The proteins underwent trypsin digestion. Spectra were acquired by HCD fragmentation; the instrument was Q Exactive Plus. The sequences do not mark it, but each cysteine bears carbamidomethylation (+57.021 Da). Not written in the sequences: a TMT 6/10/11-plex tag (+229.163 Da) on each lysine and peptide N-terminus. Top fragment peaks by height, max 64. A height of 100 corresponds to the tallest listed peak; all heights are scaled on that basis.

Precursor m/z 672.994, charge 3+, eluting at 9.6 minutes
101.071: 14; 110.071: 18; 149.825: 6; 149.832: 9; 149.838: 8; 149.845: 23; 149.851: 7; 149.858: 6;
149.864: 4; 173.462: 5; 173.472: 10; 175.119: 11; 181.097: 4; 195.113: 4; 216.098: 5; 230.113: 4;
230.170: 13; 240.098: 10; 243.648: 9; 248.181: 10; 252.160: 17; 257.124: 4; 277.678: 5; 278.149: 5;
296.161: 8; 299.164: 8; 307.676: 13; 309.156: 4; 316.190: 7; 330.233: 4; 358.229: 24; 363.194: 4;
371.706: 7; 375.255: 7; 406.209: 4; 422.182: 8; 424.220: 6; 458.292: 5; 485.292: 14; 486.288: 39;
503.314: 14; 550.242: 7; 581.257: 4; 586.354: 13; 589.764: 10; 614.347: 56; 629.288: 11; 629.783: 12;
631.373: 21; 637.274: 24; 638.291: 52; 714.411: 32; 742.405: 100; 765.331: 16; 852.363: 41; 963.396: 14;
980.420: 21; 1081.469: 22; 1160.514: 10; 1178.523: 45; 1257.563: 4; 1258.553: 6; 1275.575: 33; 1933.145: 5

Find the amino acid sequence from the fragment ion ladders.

Precursor at m/z 672.994 and 3+, hence neutral mass 2015.960 Da.

y-ion ladder, read starting at the C-terminus, from H2O plus a proton (19.018):
y1 175.119: +156.101 = R
y3 422.182: +247.063 = possibly C(+57.02) + S
y4 550.242: +128.060 = Q
y5 637.274: +87.032 = S
y6 765.331: +128.057 = Q
y7 852.363: +87.032 = S
y8 980.420: +128.057 = Q
y9 1081.469: +101.049 = T
y10 1178.523: +97.054 = P
y11 1275.575: +97.052 = P
Last y ion to MH+: 741.39 = a gap that this step does not resolve

Beginning at a proton (1.007), read the b ions from the N-terminus:
b1 358.229: +357.222 = Q with the terminal +229.16
b2 486.288: +128.059 = Q
b3 614.347: +128.059 = Q
b4 742.405: +128.058 = Q

The steps fix QQQQPPTQSQSQ<247.063>R, where a mass stands for residues that they leave open.

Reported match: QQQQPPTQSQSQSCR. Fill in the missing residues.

SC(cam) weighs 247.063, for the gap of 247.063.
The whole peptide comes to 2015.965 Da, against 2015.960 measured.

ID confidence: 0.99
Peak annotations: imm Q = 101.071, y1 = 175.119, internal PP = 195.113, internal QS = 216.098, internal TQ = 230.113, cleaved tag = 230.170, internal QQ = 257.124, internal PPT-H2O = 278.149, internal PPT = 296.161, a1 = 330.233, b1 = 358.229, y3 = 422.182, internal QPPT = 424.220, a2 = 458.292, b2 = 486.288, y4 = 550.242, y10-NH3(2+) = 581.257, a3 = 586.354, y10(2+) = 589.764, b3 = 614.347, y11-H2O(2+) = 629.288, y11-NH3(2+) = 629.783, y5 = 637.274, y11(2+) = 638.291, a4 = 714.411, b4 = 742.405, y6 = 765.331, y7 = 852.363, y8-NH3 = 963.396, y8 = 980.420, y9 = 1081.469, y10-H2O = 1160.514, y10 = 1178.523, y11-H2O = 1257.563, y11-NH3 = 1258.553, y11 = 1275.575